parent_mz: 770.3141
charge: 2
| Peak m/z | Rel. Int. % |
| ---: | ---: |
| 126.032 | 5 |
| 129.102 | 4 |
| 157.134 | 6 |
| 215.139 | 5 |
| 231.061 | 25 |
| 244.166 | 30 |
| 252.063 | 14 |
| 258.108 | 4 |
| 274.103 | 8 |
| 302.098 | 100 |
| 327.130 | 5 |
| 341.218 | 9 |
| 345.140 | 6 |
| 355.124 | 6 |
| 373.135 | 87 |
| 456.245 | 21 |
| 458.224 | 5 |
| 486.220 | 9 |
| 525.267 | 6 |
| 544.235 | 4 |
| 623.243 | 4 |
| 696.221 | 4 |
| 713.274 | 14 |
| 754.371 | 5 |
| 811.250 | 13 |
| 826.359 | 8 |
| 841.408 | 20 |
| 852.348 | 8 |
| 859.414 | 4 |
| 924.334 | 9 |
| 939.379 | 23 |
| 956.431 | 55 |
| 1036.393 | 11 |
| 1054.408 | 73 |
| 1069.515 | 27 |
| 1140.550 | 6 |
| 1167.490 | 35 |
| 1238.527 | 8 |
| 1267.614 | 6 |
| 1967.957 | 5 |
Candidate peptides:
#1 DDAAIDSTQS[Phospho]PDPK	near certain, 99%
Mods: phosphorylation on S10; Matched intensity: 84%; Bond coverage: 9 of 13; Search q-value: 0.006; Measured neutral mass: 1538.614 Da
Annotated peaks: 129.102 y1-H2O | 231.061 b2 | 244.166 y2 | 258.108 int. DAA | 274.103 a3 | 302.098 b3 | 345.140 a4 | 355.124 b4-H2O | 373.135 b4 | 456.245 y4 | 458.224 a5 | 486.220 b5 | 525.267 y5-H3PO4 | 623.243 y5 | 754.371 y7-H3PO4 | 841.408 y8-H3PO4 | 852.348 y7 | 939.379 y8 | 956.431 y9-H3PO4 | 1036.393 y9-H2O | 1054.408 y9 | 1069.515 y10-H3PO4 | 1140.550 y11-H3PO4 | 1167.490 y10 | 1238.527 y11

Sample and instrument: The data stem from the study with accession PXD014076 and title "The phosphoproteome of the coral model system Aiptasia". The sample originates from Exaiptasia diaphana. Digestion protease: trypsin. Fragment m/z values are singly charged equivalents where a charge could be assigned, and as recorded otherwise.